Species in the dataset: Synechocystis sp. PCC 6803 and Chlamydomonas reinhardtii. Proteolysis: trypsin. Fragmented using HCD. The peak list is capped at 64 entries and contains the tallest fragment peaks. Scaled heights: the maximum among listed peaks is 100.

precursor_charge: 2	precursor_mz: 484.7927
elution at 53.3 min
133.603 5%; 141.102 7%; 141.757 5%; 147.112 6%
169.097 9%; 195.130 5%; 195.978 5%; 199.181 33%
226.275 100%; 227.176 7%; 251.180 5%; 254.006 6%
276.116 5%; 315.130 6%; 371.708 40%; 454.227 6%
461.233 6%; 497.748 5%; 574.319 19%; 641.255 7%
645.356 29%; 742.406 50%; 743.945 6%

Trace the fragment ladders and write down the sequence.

The precursor ion (m/z 484.7927, charge 2+) has a neutral mass of 967.571 Da.

Reading from the C-terminal end, the y series starts at water plus a proton (19.018):
y1 147.112: +128.094 = K
y(n) 461.233: +314.121 = a gap that fits Q + W (order open)
y(n) 574.319: +113.086 = L/I
y(n) 645.356: +71.037 = A
y(n) 742.406: +97.050 = P
Taking the last y ion from MH+ leaves 226.17 = maybe L/I + L/I

These singly charged ions give only part of the sequence: [226.17]PAL[314.121]K. L = Leu or Ile.

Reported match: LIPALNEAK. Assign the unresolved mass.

226.17: LI, 226.168 by calculation
314.121: NEA, 314.123 by calculation
The whole peptide comes to 967.570 Da, against 967.571 measured.

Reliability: near certain, 99%
Labelled peaks: int PA-CO (141.102); y1 (147.112); int PA (169.097); a2 (199.181); b2 (227.176); int NEA (315.130); y7(2+) (371.708); y4 (461.233); y5 (574.319); y6 (645.356); y7 (742.406)